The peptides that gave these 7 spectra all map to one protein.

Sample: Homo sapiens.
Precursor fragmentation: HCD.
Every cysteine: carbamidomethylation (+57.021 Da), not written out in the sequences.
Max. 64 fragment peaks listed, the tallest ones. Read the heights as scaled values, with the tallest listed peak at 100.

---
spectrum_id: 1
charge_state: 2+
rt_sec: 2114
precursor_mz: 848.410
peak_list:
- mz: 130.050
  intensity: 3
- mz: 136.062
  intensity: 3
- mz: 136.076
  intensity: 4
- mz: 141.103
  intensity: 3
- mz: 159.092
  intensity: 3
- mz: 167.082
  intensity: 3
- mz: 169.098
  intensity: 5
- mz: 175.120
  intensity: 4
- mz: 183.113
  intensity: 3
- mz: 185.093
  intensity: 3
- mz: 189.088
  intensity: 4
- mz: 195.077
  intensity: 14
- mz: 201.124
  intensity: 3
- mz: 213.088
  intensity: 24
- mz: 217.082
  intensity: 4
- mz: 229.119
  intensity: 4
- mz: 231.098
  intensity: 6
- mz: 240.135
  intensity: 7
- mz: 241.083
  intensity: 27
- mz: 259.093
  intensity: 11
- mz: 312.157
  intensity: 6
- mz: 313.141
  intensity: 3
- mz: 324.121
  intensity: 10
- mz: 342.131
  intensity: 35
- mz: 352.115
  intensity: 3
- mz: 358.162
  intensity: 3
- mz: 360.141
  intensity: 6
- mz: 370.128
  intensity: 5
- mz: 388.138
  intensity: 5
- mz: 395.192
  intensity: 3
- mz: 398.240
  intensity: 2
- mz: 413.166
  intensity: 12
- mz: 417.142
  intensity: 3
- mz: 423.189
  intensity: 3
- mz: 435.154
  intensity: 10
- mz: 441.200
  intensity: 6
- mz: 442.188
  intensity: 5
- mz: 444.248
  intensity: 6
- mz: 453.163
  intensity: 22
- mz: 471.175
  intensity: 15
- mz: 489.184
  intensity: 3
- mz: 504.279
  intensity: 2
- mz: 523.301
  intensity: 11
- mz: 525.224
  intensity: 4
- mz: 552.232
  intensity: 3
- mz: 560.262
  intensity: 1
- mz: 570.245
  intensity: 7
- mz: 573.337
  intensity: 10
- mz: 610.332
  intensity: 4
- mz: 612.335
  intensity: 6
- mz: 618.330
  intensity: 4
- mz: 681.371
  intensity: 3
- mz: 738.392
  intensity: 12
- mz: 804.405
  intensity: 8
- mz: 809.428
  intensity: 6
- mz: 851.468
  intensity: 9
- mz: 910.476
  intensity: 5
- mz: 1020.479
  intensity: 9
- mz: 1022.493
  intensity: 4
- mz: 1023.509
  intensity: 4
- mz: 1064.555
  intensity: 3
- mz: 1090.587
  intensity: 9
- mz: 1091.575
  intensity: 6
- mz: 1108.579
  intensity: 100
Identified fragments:
ion	m/z
y1 +R	175.12
y5	523.30
y6 +S	610.33
y7 +A	681.37
y8 +G	738.39
y9 +A	809.43
y10 +T	910.48
y12 +PT	1108.58
b2 +EE	259.09
b3 +E	388.14
b4 +T	489.18
b2-H2O	241.08
b3-H2O	370.13
b4-H2O	471.18
b5-H2O	570.25
a2	231.10
a3	360.14
int. SP-H2O	167.08
int. TV-H2O	183.11
int. SP	185.09
int. TV	201.12
ID: EEETVPTTAGASPGPPR (prob. 0.90)

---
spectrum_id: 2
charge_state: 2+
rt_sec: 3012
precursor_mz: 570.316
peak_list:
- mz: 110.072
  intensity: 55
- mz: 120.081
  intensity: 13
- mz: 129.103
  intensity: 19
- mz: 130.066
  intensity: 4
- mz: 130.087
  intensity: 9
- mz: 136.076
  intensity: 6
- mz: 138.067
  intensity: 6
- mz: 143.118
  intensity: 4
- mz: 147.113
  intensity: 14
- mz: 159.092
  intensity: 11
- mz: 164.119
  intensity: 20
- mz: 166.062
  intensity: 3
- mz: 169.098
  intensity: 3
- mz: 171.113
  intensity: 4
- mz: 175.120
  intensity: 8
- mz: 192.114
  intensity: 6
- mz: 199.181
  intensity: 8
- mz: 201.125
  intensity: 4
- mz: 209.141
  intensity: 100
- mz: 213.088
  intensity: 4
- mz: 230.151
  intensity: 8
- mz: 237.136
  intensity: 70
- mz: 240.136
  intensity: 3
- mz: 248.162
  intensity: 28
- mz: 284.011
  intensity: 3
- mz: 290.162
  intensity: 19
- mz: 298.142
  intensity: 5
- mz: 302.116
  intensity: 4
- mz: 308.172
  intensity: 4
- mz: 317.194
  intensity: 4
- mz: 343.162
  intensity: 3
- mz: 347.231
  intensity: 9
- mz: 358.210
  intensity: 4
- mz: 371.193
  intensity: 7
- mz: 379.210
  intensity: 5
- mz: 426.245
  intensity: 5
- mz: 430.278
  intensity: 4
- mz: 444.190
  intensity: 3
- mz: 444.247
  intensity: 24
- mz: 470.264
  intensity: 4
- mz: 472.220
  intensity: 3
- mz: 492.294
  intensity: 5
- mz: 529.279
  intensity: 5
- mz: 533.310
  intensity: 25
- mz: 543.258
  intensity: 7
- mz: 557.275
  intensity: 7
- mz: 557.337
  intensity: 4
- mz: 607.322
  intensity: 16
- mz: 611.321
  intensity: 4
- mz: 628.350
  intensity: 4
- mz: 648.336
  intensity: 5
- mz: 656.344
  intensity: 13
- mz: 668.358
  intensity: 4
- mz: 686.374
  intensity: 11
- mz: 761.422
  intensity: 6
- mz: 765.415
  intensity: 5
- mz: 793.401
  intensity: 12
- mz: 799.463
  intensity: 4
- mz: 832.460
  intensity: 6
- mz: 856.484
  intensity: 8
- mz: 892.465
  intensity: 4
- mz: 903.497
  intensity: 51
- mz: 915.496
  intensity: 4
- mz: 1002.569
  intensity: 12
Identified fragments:
ion	m/z
y1 +K	147.11
y2 +T	248.16
y3 +V	347.23
y4 +W	533.31
y5 +D	648.34
y6 +L	761.42
y7 +A	832.46
y8 +A	903.50
y9 +V	1002.57
b2 +HV	237.14
b3 +A	308.17
b4 +A	379.21
b5 +L	492.29
b6 +D	607.32
b7 +W	793.40
b8 +V	892.47
y1-H2O	129.10
y1-NH3	130.09
y2-H2O	230.15
b3-H2O	290.16
a2	209.14
int. VA-CO	143.12
int. VA	171.11
int. VT	201.13
int. DW	302.12
int. AALD	371.19
immonium H	110.07
immonium W	159.09
ID: HVAALDWVTK (prob. 0.99)

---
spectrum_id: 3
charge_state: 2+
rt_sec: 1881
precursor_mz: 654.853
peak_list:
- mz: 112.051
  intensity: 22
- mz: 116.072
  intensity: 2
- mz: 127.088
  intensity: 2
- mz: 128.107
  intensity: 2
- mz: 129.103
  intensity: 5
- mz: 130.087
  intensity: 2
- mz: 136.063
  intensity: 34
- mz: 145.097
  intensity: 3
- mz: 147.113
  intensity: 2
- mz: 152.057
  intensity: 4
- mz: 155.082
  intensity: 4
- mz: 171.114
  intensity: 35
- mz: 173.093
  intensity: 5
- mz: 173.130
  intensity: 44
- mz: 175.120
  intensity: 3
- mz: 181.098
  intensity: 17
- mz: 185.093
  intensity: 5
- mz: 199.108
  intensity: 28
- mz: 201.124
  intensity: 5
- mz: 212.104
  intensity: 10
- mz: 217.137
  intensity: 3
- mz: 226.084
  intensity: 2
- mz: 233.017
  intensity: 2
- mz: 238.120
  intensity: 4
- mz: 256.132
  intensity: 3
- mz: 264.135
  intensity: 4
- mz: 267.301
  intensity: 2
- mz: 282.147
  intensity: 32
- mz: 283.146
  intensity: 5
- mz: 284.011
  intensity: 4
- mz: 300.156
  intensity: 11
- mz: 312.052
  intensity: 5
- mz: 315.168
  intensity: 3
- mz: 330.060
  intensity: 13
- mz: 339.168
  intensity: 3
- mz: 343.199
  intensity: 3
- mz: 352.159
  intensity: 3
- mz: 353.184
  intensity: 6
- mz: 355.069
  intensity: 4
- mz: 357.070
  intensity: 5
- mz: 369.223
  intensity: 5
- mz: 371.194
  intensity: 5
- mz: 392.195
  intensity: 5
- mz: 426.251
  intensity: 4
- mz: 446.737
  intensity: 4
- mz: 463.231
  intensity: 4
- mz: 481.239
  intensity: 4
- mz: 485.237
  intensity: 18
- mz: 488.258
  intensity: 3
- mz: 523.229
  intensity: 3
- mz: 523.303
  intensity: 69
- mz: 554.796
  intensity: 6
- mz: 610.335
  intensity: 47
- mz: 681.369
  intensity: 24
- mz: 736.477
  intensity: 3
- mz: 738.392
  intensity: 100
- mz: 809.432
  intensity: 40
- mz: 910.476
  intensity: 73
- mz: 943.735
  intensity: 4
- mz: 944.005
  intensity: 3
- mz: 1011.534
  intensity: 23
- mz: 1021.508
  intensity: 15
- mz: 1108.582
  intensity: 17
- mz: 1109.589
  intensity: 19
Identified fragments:
ion	m/z
y1 +R	175.12
y3 +PP	369.22
y4 +G	426.25
y5 +P	523.30
y6 +S	610.34
y7 +A	681.37
y8 +G	738.39
y9 +A	809.43
y10 +T	910.48
y11 +T	1011.53
y12 +P	1108.58
y12++	554.80
b2 +TV	201.12
y10-H2O++	446.74
a2	173.13
int. PG-CO	127.09
int. TA-CO	145.10
int. PG	155.08
int. PT-CO	171.11
int. TA	173.09
int. PT-H2O	181.10
int. SP	185.09
int. PT	199.11
int. ASP-H2O	238.12
int. ASP	256.13
int. PTT-H2O	282.15
int. PTT	300.16
int. SPGP	339.17
int. PTTA	371.19
y12 isotope	1109.59
ID: TVPTTAGASPGPPR (prob. 0.99)

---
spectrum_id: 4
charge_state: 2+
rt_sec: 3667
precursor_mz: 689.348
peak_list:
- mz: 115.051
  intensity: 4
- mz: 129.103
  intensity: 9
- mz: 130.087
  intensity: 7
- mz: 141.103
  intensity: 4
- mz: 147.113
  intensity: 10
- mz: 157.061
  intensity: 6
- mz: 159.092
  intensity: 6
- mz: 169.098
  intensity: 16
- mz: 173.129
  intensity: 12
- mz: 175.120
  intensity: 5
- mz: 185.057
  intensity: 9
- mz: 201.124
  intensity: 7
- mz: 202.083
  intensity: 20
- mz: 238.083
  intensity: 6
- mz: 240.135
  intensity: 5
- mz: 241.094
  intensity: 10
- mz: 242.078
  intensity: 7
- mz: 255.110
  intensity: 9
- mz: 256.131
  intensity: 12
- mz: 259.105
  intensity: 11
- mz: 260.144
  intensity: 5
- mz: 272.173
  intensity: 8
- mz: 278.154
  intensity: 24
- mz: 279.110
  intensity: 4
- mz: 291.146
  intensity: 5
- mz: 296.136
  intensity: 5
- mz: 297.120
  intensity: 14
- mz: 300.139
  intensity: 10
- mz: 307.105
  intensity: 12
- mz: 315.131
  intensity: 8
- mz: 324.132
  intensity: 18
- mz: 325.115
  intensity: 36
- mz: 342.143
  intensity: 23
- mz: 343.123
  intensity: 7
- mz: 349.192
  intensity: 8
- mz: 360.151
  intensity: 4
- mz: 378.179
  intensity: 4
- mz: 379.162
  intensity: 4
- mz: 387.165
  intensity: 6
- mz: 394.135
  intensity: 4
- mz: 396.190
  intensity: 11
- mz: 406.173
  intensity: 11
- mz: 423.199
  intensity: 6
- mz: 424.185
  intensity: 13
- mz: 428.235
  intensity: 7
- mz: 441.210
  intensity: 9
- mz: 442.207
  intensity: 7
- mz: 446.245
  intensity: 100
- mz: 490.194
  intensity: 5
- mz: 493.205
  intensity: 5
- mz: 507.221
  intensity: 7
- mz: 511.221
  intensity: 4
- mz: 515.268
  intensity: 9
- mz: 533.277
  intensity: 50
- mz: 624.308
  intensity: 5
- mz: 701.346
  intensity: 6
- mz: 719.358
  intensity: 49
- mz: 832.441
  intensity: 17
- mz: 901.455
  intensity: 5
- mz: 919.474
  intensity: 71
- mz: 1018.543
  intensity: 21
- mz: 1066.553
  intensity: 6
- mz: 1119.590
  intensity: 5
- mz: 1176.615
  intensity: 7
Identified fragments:
ion	m/z
y1 +K	147.11
y2 +M	278.15
y3 +A	349.19
y4 +P	446.25
y5 +S	533.28
y6 +W	719.36
y7 +L	832.44
y8 +S	919.47
y9 +V	1018.54
y10 +T	1119.59
y11 +G	1176.62
b2 +SN	202.08
b3 +G	259.11
b4 +T	360.15
y1-H2O	129.10
y1-NH3	130.09
y2-H2O	260.14
y4-H2O	428.24
y5-H2O	515.27
y6-H2O	701.35
b2-NH3	185.06
b3-H2O	241.09
b3-NH3	242.08
b4-H2O	342.14
b4-NH3	343.12
b5-H2O	441.21
int. PA-CO	141.10
int. PA	169.10
int. TV-CO	173.13
int. TV	201.12
int. SPA	256.13
int. PAM	300.14
immonium W	159.09
ID: SNGTVSLWSPAMK (prob. 0.99)

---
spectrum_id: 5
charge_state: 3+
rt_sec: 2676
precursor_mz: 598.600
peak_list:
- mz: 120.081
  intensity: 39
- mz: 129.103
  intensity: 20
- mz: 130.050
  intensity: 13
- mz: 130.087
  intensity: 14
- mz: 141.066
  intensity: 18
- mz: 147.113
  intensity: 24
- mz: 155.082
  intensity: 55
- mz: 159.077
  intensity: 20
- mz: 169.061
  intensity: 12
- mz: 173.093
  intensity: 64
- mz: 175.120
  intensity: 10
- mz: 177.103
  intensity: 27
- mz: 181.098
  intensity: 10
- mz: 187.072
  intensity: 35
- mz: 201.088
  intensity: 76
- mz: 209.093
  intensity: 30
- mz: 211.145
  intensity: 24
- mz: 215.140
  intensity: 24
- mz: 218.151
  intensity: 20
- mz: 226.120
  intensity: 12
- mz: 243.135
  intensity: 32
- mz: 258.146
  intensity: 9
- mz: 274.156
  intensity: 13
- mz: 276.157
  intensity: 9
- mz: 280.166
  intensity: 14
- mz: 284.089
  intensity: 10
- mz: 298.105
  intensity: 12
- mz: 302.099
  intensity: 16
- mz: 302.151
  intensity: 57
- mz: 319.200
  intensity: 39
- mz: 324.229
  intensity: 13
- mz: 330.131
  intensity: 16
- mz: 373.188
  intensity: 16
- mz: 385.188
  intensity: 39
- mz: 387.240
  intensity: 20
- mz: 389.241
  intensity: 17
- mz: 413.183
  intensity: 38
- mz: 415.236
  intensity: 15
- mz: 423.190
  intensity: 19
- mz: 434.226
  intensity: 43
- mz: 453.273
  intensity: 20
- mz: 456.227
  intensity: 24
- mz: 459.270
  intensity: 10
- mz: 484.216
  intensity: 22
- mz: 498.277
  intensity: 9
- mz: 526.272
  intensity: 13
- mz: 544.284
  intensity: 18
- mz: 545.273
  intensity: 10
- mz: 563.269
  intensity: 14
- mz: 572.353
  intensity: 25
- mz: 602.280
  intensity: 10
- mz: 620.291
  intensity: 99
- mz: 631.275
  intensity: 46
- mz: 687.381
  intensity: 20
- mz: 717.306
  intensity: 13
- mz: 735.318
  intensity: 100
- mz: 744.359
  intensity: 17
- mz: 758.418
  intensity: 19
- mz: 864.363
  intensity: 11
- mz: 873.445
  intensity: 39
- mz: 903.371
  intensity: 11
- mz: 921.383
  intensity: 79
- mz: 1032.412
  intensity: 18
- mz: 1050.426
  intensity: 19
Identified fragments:
ion	m/z
y1 +K	147.11
y2 +A	218.15
y3 +T	319.20
y4 +D	434.23
y5 +E	563.27
y6 +G	620.29
y7 +D	735.32
y8 +E	864.36
y9 +G	921.38
y10 +E	1050.43
b2 +AE	201.09
b3 +E	330.13
b6 +PGF	631.28
b7 +L	744.36
y1-H2O	129.10
y1-NH3	130.09
y6-H2O	602.28
y7-H2O	717.31
y9-H2O	903.37
y10-H2O	1032.41
a2	173.09
int. PG	155.08
int. EG-CO	159.08
int. EG-H2O	169.06
int. EG	187.07
int. LE-CO	215.14
int. LE	243.14
int. GED-H2O	284.09
int. GED	302.10
int. PGF	302.15
int. PGFL	415.24
immonium F	120.08
ID: AEEPGFLEGEDGEDTAK (prob. 0.99)

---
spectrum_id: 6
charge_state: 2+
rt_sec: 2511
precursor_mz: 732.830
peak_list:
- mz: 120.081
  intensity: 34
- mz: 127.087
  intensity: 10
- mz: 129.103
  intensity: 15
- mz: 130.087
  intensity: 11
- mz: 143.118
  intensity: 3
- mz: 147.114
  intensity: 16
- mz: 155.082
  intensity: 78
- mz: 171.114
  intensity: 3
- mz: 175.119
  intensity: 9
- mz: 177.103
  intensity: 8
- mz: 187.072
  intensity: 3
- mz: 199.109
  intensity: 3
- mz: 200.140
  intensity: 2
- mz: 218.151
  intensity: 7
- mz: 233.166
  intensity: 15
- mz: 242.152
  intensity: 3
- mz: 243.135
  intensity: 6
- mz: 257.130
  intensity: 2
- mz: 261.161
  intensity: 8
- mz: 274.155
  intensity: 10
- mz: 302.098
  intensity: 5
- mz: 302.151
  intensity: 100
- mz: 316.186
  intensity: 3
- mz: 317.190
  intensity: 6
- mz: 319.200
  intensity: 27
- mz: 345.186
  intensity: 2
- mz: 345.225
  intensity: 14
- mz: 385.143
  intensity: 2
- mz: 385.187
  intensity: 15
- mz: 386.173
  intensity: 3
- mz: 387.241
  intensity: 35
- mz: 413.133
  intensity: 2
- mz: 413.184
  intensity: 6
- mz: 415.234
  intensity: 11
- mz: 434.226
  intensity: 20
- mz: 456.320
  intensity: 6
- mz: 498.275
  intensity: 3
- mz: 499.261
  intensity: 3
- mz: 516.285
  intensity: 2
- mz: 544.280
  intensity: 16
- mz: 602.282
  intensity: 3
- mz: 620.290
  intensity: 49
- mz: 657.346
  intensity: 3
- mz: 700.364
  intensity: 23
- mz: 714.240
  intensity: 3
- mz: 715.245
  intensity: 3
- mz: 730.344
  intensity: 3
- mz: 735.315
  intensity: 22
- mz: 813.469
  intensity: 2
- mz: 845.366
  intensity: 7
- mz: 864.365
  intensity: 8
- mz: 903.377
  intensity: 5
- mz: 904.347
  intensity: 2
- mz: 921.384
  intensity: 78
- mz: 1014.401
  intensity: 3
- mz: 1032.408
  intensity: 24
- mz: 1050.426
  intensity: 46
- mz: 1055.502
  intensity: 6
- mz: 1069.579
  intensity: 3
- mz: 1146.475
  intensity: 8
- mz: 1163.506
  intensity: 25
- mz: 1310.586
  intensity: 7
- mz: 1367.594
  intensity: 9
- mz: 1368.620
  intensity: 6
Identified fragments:
ion	m/z
y1 +K	147.11
y2 +A	218.15
y3 +T	319.20
y4 +D	434.23
y6 +GE	620.29
y7 +D	735.32
y8 +E	864.37
y9 +G	921.38
y10 +E	1050.43
y11 +L	1163.51
y12 +F	1310.59
y13 +G	1367.59
b2 +PG	155.08
b3 +F	302.15
b4 +L	415.23
b5 +E	544.28
b7 +GE	730.34
b8 +D	845.37
b11 +GED	1146.48
y1-H2O	129.10
y1-NH3	130.09
y2-H2O	200.14
y6-H2O	602.28
y9-H2O	903.38
y9-NH3	904.35
y10-H2O	1032.41
a2	127.09
a3	274.16
a4	387.24
a5	516.29
int. EG	187.07
int. FL-CO	233.17
int. LE	243.14
int. FL	261.16
int. GED	302.10
immonium F	120.08
ID: PGFLEGEDGEDTAK (prob. 0.99)

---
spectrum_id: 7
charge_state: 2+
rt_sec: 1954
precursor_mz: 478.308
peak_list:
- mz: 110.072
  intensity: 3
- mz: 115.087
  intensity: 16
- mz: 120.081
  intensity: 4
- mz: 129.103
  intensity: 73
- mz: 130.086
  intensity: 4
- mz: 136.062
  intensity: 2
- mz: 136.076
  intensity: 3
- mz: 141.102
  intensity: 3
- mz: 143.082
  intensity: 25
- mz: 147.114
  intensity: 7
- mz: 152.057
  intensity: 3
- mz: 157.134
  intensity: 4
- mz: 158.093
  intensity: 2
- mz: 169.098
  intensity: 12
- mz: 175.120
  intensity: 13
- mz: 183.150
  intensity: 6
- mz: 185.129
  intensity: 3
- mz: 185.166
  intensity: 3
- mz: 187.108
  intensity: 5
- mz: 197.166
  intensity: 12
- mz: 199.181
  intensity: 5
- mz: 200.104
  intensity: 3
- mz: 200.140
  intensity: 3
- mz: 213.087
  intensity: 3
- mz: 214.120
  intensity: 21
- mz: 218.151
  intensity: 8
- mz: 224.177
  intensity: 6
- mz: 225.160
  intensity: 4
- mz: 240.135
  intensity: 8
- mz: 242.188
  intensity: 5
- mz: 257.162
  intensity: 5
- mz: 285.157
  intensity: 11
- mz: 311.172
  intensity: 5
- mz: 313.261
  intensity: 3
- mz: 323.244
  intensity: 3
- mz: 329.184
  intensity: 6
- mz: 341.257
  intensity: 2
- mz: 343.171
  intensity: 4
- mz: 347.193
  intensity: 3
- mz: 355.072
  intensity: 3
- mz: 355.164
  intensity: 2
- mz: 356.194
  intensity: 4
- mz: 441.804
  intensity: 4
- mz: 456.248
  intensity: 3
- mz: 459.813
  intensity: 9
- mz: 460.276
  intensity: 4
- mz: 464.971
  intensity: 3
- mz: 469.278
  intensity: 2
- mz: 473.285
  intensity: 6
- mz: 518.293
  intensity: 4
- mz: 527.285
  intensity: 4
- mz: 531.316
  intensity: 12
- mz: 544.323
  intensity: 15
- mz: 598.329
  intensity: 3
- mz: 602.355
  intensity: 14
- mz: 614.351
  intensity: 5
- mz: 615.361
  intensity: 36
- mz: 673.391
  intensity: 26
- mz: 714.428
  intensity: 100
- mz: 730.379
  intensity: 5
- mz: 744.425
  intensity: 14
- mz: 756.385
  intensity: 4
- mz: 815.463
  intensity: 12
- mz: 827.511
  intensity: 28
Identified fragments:
ion	m/z
y1 +R	175.12
y4 +LNA	473.29
y5 +A	544.32
y6 +A	615.36
y7 +V	714.43
y8 +I	827.51
b2 +KI	242.19
b3 +V	341.26
y1-NH3	158.09
y3-NH3	343.17
y6-NH3	598.33
b2-H2O	224.18
b2-NH3	225.16
b3-H2O	323.24
a3	313.26
ID: KIVAALNAR (prob. 0.99)

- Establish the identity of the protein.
  WD repeat-containing protein 46 (WDR46, O15213).

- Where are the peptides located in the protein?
  EEETVPTTAGASPGPPR (30-46), TVPTTAGASPGPPR (33-46), AEEPGFLEGEDGEDTAK (154-170), PGFLEGEDGEDTAK (157-170), HVAALDWVTK (218-227), KIVAALNAR (308-316), SNGTVSLWSPAMK (337-349).

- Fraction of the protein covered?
  Sequence coverage: 66/610 residues, 11%.